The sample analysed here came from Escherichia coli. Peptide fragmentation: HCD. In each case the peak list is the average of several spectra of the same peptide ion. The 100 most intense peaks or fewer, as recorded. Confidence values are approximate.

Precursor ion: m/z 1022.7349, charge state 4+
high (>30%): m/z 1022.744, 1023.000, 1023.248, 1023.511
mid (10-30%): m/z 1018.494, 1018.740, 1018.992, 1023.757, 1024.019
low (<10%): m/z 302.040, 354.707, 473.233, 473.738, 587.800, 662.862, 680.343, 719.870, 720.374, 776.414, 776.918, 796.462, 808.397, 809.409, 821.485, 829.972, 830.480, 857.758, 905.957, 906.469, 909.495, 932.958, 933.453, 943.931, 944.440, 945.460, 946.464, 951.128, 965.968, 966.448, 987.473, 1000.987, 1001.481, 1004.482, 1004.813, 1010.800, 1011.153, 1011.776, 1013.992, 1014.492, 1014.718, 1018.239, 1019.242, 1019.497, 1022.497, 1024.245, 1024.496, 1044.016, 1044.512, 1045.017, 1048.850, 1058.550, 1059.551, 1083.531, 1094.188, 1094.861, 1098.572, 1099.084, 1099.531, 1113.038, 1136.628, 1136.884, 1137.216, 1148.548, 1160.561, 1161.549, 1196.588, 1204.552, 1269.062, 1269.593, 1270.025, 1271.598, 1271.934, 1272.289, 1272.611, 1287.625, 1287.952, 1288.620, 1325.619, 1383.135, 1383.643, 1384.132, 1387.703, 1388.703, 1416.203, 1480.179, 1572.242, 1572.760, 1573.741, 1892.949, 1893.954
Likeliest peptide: ARPFVHIMQDKDIEEN[Deamidated]YHAQFMEQALHQAGFETR
Est. probability: 0.85
Lower-ranked matches: ARPFVHIMQDKDIEENYHAQFMEQ[Deamidated]ALHQAGFETR (0.10)
Localization is not certain.
Theoretical neutral mass: 4086.9105 Da | Bond coverage: 18 of 33 | Taxon: Escherichia coli | Order not shown by the fragments: A1-R2, P3-H6, M8-K11, E15-Y17, H18-A19, Q20-F21, M22-E23, G30-E32, T33-R34
Peak assignments, assuming the first:
- 354.707: b6++
- 473.233: y8++
- 473.738: y8++ 13C
- 680.343: y6+
- 719.870: b12++
- 720.374: b12++ 13C
- 776.414: b13++
- 776.918: b13++ 13C
- 808.397: y7+
- 809.409: y7+ 13C
- 821.485: b7+
- 857.758: b21+++
- 944.440: b23+++
- 945.460: y8+
- 946.464: y8+ 13C
- 965.968: y32++++
- 1000.987: y17++
- 1001.481: y17++ 13C
- 1010.800: b25+++
- 1018.239: prec-H2O++++
- 1018.494: prec-NH3++++
- 1018.740: prec-NH3++++ 13C
- 1018.992: prec-NH3++++ 13C2
- 1019.242: prec-NH3++++ 13C3
- 1022.744: prec++++
- 1023.000: prec++++ 13C
- 1023.248: prec++++ 13C2
- 1023.511: prec++++ 13C3
- 1058.550: y9+
- 1059.551: y9+ 13C
- 1094.188: b27+++
- 1136.884: b28+++
- 1137.216: b28+++ 13C
- 1148.548: b19++
- 1160.561: b29+++
- 1204.552: y20++
- 1269.062: y21++
- 1271.598: b32+++
- 1271.934: b32+++ 13C
- 1272.289: b32+++ 13C2
- 1272.611: b32+++ 13C3
- 1287.625: y32+++
- 1287.952: y32+++ 13C
- 1325.619: y22++
- 1383.135: y23++
- 1383.643: y23++ 13C
- 1384.132: y23++ 13C2
- 1480.179: b24++
- 1572.242: b26++
- 1572.760: b26++ 13C